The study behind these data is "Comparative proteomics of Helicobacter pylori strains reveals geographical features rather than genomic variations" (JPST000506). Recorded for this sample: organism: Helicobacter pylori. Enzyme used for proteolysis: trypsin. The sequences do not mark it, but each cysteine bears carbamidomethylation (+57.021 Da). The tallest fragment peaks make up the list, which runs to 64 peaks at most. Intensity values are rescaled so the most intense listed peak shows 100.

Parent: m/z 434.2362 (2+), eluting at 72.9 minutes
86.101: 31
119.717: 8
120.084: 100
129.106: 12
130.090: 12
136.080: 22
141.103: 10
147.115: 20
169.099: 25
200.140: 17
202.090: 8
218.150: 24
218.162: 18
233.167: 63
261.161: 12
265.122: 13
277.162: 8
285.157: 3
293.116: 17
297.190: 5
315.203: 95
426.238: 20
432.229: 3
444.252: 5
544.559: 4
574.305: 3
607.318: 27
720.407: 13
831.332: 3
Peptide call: FLYEPAK
Match confidence: secure, 99%
Modified residues: none; Molecular formula: C43H62N8O11; Share of listed intensity explained: 79%; Cleavages seen: 6 of 6; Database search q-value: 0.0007; Neutral mass: 866.458 Da
Ions assigned: 120.084 (F immonium); 130.090 (y(1)-NH3+); 136.080 (Y immonium); 141.103 (internal PA-CO); 147.115 (y(1)+); 169.099 (internal PA); 218.150 (y(2)+); 233.167 (a(2)+); 261.161 (b(2)+); 265.122 (internal YE-CO); 293.116 (internal YE); 315.203 (y(3)+); 426.238 (y(4)-H2O+); 444.252 (y(4)+); 607.318 (y(5)+); 720.407 (y(6)+)